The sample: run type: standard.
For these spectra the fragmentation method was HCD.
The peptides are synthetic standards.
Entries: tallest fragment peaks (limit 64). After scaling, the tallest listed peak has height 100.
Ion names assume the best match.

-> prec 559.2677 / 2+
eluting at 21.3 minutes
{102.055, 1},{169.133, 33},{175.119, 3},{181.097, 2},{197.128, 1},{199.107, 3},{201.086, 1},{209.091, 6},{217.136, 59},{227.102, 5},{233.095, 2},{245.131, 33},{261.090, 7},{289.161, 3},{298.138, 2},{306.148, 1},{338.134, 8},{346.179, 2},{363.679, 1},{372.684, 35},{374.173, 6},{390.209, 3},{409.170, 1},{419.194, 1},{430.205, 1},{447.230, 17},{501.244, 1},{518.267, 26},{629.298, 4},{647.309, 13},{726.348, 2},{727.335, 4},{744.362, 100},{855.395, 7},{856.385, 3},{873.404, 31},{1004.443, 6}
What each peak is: 175.12 = y1, 289.16 = y2, 390.21 = y3, 447.23 = y4, 518.27 = y5, 647.31 = y6, 744.36 = y7, 372.68 = y7^2+, 873.40 = y8, 1004.44 = y9, 245.13 = b2, 374.17 = b3, 430.21 = y4-17, 501.24 = y5-17, 629.30 = y6-18, 726.35 = y7-18, 727.34 = y7-17, 363.68 = y7-18^2+, 855.40 = y8-18, 856.39 = y8-17, 217.14 = a2, 346.18 = a3, 199.11 = internal EP-28, 201.09 = internal EA, 209.09 = internal EP-18, 227.10 = internal EP, 233.10 = internal ME-28, 261.09 = internal ME, 298.14 = internal PEA, 102.06 = imm(E)
Suggested sequence: LMEPEAGTNR, probability 99%
Mods: none
Chemical formula: C45H76N14O17S
Precursor error: -2.2 ppm
Matched intensity: 89%
Precursor neutral mass: 1116.521 Da
Residues whose order the peaks leave open: none